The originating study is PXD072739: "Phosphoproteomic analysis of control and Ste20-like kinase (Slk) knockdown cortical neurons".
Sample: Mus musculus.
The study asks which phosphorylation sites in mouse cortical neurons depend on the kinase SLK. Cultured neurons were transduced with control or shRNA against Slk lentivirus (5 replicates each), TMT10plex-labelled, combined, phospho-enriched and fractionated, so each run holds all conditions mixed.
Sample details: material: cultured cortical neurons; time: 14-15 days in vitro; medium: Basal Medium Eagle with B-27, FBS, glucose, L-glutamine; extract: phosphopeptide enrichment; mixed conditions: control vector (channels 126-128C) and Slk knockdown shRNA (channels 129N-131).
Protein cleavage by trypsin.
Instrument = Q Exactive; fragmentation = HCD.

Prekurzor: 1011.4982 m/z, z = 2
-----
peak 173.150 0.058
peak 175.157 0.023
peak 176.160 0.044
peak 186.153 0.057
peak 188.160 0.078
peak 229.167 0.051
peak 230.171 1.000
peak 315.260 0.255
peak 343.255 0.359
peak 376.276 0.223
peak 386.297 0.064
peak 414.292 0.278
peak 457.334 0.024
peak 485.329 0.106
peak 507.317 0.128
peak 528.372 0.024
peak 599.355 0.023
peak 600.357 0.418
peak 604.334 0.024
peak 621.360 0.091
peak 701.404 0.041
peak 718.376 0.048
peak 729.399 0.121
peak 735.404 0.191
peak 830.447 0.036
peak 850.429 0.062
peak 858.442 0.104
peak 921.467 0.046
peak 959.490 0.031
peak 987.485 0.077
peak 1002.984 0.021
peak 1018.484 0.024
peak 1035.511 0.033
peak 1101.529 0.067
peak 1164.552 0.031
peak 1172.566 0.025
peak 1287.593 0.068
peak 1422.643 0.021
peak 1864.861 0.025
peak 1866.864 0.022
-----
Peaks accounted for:
ion	m/z
y(1)	376.28
y(2)	507.32
y(3)	621.36
y(4)	735.40
y(5)	850.43
y(6)	921.47
y(7)	1035.51
y(8)	1164.55
y(10)	1422.64
b(1)	343.26
b(2)	414.29
b(3)	485.33
b(4)	600.36
b(5)	729.40
b(6)	858.44
b(7)	987.49
b(8)	1101.53
b(9)	1172.57
b(10)	1287.59
y(3)-NH3	604.33
y(4)-NH3	718.38
y(7)-NH3	1018.48
a(1)	315.26
a(2)	386.30
a(3)	457.33
a(5)	701.40
a(6)	830.45
a(7)	959.49
prec-NH3^2	1002.98
tag ion	230.17
Leading candidate: [TMT6plex]-LAADEEENADNNMK[TMT6plex]
ID confidence: firm
Monoisotopic mass: 2020.9777 Da; Error: +2.0 ppm; Intensity explained: 91%; Backbone bonds with an ion: 13 of 13; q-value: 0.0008; Observed mass: 2020.982 Da; Order not shown by the fragments: none